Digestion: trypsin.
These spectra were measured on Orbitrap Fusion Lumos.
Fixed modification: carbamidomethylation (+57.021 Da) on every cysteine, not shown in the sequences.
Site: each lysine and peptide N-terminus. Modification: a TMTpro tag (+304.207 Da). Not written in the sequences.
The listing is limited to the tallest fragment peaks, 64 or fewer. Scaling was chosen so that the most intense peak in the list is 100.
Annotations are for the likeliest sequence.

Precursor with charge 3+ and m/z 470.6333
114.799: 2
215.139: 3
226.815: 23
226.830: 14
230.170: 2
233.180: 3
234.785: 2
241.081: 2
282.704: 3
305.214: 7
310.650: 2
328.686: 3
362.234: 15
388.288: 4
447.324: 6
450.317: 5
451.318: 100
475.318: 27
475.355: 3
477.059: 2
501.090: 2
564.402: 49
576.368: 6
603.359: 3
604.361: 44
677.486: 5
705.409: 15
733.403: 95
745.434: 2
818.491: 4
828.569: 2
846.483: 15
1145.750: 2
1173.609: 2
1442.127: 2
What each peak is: 451.318 -> y1 +K | 564.402 -> y2 +L | 282.704 -> y2++ | 677.486 -> y3 +L | 362.234 -> b1 +G | 475.318 -> b2 +L | 604.361 -> b3 +E | 733.403 -> b4 +E | 846.483 -> b5 +L | 447.324 -> a2 | 576.368 -> a3 | 705.409 -> a4 | 818.491 -> a5 | 305.214 -> whole tag
Peptide: GLEELLK (secure, 98%)
Modified residues: only the fixed ones
Theoretical neutral mass: 1408.8787 Da
Precursor mass error: -0.4 ppm
Share of listed intensity explained: 82%
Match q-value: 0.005
Precursor neutral mass: 1408.878 Da
Order not shown by the fragments: none